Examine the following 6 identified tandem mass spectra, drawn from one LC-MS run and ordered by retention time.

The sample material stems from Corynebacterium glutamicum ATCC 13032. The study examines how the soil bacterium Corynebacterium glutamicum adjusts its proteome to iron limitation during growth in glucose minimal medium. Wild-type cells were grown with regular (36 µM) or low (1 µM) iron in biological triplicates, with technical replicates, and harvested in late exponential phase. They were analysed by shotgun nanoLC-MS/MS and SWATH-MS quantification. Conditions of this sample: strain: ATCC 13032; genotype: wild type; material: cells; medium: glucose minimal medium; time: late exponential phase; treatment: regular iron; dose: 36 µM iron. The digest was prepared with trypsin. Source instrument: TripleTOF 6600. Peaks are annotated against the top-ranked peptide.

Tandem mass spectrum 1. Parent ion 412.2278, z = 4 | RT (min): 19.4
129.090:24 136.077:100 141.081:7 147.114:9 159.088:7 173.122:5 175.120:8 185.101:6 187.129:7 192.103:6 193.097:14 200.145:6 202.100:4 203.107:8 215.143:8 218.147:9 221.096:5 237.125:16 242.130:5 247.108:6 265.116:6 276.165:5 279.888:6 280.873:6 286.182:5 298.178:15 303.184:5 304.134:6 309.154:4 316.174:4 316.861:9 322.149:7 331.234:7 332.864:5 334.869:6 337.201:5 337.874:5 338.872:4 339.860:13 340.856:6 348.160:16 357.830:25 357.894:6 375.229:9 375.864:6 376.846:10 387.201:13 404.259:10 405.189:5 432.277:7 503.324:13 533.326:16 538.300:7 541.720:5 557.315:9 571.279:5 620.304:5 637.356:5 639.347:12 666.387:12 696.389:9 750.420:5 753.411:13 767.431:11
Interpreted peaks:
imm. Y	136.077
y1	147.114
y2-NH3	286.182
y3	404.259
y4	503.324
y5	666.387
y6-NH3	750.420
y6	767.431
First choice: LKSTAGTGYTYVTRK, 90%
Likely also present: AGYTTLAK (2+, m/z 412.73): y2 218.147, y4 432.277, y5 533.326, y6 696.389, y7 753.411

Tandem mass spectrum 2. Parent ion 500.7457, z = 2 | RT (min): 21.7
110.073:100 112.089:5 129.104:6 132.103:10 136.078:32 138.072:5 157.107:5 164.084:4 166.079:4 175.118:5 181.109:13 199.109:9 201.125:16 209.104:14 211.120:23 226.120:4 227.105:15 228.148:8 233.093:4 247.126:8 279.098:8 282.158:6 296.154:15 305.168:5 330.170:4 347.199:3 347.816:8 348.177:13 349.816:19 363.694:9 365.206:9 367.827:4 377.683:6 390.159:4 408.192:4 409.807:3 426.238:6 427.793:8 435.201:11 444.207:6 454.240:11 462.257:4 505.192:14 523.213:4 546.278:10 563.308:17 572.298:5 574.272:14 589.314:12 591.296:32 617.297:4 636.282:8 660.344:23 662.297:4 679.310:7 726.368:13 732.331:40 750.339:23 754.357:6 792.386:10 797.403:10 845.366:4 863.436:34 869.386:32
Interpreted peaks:
imm. H	110.073
y1	132.103
imm. Y	136.078
a2	181.109
b2	209.104
y2	247.126
int(YD)	279.098
b5 2+	296.154
b3-H2O	347.199
b3-NH3	348.177
b3	365.206
b6 2+	377.683
b7 2+	435.201
int(ARPE)	454.240
b4	462.257
int(PEYD)	505.192
b5-NH3	574.272
b5	591.296
y5	636.282
a6	726.368
b6	754.357
y6	792.386
y7	863.436
b7	869.386
First choice: HARPEYDI, 99%

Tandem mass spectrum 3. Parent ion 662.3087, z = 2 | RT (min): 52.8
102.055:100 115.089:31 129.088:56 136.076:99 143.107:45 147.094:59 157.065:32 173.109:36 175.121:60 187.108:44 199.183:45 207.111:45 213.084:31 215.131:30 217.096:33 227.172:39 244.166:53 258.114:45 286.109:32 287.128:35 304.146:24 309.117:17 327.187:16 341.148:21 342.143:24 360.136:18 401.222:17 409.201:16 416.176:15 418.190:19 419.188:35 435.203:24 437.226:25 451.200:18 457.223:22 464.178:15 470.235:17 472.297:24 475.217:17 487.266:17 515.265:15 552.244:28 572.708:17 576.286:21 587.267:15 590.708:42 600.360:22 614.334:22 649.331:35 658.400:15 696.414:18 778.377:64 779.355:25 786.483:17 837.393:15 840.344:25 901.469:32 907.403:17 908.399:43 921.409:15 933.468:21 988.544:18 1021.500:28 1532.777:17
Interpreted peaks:
imm. E	102.055
y1	175.121
y3	435.203
y5	649.331
y6	778.377
y7	907.403
First choice: SSELEETLMER, 90%

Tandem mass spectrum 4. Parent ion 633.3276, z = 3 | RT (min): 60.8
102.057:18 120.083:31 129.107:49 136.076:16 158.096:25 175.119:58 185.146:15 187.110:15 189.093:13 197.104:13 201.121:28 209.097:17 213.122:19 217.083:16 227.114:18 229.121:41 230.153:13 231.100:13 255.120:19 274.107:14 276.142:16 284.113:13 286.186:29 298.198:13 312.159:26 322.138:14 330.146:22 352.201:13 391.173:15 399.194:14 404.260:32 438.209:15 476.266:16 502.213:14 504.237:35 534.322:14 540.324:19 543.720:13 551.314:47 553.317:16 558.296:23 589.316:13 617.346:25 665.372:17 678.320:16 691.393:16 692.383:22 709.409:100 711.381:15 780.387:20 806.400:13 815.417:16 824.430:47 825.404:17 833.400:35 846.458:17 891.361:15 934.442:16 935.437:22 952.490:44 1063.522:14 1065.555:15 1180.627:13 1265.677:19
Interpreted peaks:
imm. F	120.083
y1	175.119
int(DGT)	274.107
b2	276.142
y2-NH3	286.186
y3	404.260
y6-H2O	691.393
y6-NH3	692.383
y6	709.409
y7-H2O	806.400
y7	824.430
b7	833.400
y8	952.490
y9	1065.555
First choice: M[+15.9949]KDILTDIQDGTFTKR, 90%

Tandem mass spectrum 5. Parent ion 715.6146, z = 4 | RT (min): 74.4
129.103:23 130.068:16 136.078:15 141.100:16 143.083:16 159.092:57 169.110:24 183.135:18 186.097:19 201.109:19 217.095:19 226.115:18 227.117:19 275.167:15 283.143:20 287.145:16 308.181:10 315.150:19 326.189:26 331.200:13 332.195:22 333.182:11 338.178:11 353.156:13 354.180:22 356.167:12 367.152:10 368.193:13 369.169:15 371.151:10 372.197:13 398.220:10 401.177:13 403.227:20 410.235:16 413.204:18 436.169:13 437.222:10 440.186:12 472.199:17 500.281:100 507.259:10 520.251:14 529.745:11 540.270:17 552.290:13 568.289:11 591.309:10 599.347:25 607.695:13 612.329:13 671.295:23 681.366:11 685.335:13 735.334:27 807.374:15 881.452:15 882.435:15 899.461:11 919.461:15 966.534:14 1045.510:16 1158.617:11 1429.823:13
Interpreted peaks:
imm. W	159.092
y3	275.167
y4	332.195
y5	403.227
b5-H2O	472.199
y6	500.281
y7	599.347
b7-H2O	671.295
y18-NH3 2+	899.461
b10	1045.510
First choice: EATTSQAVKELLVSTQGSDEWVPAGGAK, 90%

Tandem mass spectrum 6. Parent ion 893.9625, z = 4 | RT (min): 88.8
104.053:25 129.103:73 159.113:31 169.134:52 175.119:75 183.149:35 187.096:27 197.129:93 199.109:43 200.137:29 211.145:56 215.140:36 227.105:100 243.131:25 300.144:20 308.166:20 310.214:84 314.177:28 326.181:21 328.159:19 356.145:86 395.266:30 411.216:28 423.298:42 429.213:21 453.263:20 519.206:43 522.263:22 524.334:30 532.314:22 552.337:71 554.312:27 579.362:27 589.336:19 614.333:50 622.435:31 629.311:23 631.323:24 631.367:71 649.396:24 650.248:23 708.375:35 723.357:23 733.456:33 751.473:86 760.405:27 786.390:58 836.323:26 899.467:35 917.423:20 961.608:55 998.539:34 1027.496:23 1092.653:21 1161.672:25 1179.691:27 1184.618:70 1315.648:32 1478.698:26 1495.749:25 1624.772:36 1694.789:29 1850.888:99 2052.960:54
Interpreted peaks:
imm. M	104.053
int(PV-CO)	169.134
y1	175.119
int(PI-CO)	183.149
int(PV)	197.129
int(TP)	199.109
b2	200.137
int(PI)	211.145
int(IT)	215.140
int(EP)	227.105
int(PVL)	310.214
int(PEE)	356.145
int(PVLL)	423.298
int(PVLLE)	552.337
y5-NH3	614.333
b6	622.435
y5	631.367
int(PVLLEP)	649.396
int(PEEYM)	650.248
b7-H2O	733.456
b7	751.473
y7-NH3	786.390
y8-NH3	899.467
y16-NH3 2+	917.423
b9	961.608
y9-NH3	998.539
b10	1092.653
b11-H2O	1161.672
b11	1179.691
y11-NH3	1184.618
y12-NH3	1315.648
y13-NH3	1478.698
y13	1495.749
y14	1624.772
y16	1850.888
y18	2052.960
First choice: AKPVLLEPIMSVEITTPEEYMGEVIGDVNSRR, 90%